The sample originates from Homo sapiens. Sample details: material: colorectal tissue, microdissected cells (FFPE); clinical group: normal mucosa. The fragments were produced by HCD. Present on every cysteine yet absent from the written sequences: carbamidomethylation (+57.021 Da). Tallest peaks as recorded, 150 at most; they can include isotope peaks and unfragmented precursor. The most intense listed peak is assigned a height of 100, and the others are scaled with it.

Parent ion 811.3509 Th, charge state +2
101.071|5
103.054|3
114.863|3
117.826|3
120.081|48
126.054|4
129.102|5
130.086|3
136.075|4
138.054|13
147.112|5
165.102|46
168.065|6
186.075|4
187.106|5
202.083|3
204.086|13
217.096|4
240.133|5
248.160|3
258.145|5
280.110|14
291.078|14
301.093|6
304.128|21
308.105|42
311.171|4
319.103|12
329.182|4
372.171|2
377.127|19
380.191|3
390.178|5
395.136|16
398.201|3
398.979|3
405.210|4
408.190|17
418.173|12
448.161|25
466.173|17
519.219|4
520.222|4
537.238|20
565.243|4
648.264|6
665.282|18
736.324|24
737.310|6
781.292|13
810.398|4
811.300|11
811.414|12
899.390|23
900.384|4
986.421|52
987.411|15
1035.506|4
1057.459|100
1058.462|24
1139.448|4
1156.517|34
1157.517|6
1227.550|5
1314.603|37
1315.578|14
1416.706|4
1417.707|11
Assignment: FCSAVASYAQECTK [0.99]
Modified residues: only the fixed ones
Molecular formula: C68H104N18O24S2
Precursor error: -2.5 ppm
Matched intensity: 71%
Protein: Mucin-2 (MUC2, Q02817)
Location: 1091-1104
Organism: Homo sapiens
Order taken from the database: F1-C2
Fragment ions:
101.071,imm(Q)
120.081,imm(F)
129.102,y1-H2O
130.086,y1-NH3
136.075,imm(Y)
147.112,y1
240.133,internal SAV-H2O
248.160,y2
258.145,internal SAV
280.110,a2
301.093,internal CSA-H2O
308.105,b2
319.103,internal CSA
329.182,internal SAVA
377.127,b3-H2O
390.178,y3-H2O
395.136,b3
408.190,y3
418.173,internal CSAV
448.161,b4-H2O
466.173,b4
519.219,y4-H2O
520.222,y9-H2O^2
537.238,y4
565.243,b5
648.264,y5-NH3
665.282,y5
736.324,y6
899.390,y7
986.421,y8
1057.459,y9
1058.462,y9 13C
1156.517,y10
1157.517,y10 13C
1227.550,y11
1314.603,y12